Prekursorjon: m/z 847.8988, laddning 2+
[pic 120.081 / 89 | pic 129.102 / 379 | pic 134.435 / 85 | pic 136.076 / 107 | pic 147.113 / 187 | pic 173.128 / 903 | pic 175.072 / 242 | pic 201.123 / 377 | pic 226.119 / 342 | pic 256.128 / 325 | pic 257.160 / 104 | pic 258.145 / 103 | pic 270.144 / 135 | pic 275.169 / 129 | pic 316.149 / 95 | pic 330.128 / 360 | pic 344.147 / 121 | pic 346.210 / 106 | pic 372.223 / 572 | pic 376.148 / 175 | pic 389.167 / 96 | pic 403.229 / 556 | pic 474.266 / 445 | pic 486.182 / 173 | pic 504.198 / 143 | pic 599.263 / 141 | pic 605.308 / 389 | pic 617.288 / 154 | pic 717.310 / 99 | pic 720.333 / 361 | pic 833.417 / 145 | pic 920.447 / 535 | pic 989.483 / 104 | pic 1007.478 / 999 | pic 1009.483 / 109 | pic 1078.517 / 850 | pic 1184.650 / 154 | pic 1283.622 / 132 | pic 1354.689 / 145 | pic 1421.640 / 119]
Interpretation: SSVDDLASSLDMAGAQK (prob. 99%)
Mods: none | Theoretical neutral mass: 1693.7829 Da | Explained intensity: 80% | Bond coverage: 15 of 16 | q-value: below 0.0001 | Protein match: Ribonuclease R (rnr, A0AAX1K3B3) | Residues: 15-31 | Observed mass: 1693.783 Da
Peak labels: 129.102 [y1-H2O]; 147.113 [y1]; 173.128 [int. SL-CO]; 175.072 [b2]; 201.123 [int. SL]; 256.128 [b3-H2O]; 257.160 [y2-H2O]; 258.145 [y2-NH3]; 275.169 [y2]; 316.149 [int. SLD]; 330.128 [int. VDD]; 344.147 [int. DDL]; 346.210 [y3]; 389.167 [b4]; 403.229 [y4]; 474.266 [y5]; 486.182 [b5-H2O]; 504.198 [b5]; 599.263 [b6-H2O]; 605.308 [y6]; 617.288 [b6]; 720.333 [y7]; 833.417 [y8]; 920.447 [y9]; 989.483 [y10-H2O]; 1007.478 [y10]; 1078.517 [y11]; 1421.640 [y14]

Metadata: The analysed material came from Streptococcus mutans serotype C. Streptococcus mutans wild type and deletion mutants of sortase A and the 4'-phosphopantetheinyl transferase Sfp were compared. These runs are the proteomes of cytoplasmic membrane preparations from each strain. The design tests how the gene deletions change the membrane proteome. The sample: material: cytoplasmic membrane; medium: Terleckyj defined medium; genotype: srtA deletion. Peptides were generated by digestion with trypsin. Which instrument? Q Exactive HF.